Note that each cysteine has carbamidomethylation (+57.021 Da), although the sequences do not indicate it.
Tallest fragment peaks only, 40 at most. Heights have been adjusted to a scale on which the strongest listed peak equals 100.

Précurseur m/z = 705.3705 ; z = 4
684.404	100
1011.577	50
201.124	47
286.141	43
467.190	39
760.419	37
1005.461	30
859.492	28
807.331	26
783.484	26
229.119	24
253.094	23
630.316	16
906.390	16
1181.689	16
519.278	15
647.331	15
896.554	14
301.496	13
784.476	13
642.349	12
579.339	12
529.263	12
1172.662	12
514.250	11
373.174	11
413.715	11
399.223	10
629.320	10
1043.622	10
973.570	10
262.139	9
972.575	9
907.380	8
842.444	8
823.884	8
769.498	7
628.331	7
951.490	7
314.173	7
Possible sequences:
1. HDVDPNEVVKVGDEIEALVLQKEDK (0.99)
Formula: C122H200N32O44
Calculated mass: 2817.4396 Da
Mass error: +4.7 ppm
Intensity explained: 43%
Organism: Streptomyces peucetius
Measured neutral mass: 2817.453 Da
Peak assignments: 467.190 b4 | 760.419 y6 | 1005.461 b9 | 859.492 y7 | 807.331 b7 | 253.094 b2 | 630.316 y5-NH3 | 906.390 b8 | 519.278 y4 | 647.331 y5 | 642.349 y23(4+) | 1172.662 y10 | 373.174 y3-H2O | 629.320 y5-H2O | 1043.622 y9 | 973.570 y8 M+1 | 262.139 y2 | 972.575 y8 | 314.173 int. IEA
Probable second peptide in the scan: DIGIDLVPVEALR [z=2] - 229.119 b2 | 286.141 b3 | 399.223 b4 | 514.250 b5 | 684.404 y6 | 896.554 y8 | 1181.689 y11

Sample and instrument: Sample source (organism): Streptomyces peucetius subsp. caesius. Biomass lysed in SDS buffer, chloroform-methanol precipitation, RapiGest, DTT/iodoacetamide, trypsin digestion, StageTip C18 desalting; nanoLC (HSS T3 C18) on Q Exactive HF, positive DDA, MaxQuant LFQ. Peptides were generated by digestion with trypsin. Acquisition: HCD on Q Exactive HF.